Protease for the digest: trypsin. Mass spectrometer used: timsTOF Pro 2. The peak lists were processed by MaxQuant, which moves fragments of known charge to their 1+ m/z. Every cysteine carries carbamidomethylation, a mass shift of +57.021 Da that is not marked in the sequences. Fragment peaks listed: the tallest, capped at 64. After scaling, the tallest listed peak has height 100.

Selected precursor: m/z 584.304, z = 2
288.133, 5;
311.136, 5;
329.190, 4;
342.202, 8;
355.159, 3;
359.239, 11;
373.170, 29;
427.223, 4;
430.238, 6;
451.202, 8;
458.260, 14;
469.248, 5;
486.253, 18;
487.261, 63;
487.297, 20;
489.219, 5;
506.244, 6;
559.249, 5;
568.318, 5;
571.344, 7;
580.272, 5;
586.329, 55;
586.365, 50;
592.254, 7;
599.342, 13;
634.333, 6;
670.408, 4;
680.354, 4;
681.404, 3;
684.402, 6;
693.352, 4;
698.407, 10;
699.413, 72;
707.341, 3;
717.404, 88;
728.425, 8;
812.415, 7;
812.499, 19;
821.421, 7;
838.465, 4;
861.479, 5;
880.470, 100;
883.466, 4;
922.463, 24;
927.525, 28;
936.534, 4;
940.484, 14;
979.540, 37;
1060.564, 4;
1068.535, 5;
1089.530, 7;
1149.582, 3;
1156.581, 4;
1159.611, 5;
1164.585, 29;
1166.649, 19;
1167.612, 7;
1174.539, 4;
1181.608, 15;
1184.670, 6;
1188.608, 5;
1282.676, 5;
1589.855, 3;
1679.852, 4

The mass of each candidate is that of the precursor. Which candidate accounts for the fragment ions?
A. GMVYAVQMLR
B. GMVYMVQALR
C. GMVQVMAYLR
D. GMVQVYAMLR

Result: B, GMVYMVQALR.

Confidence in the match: 0.99
Identified fragments:
288.133  b3
359.239  y3
451.202  b4
487.297  y4
586.365  y5
717.404  y6
880.470  y7
979.540  y8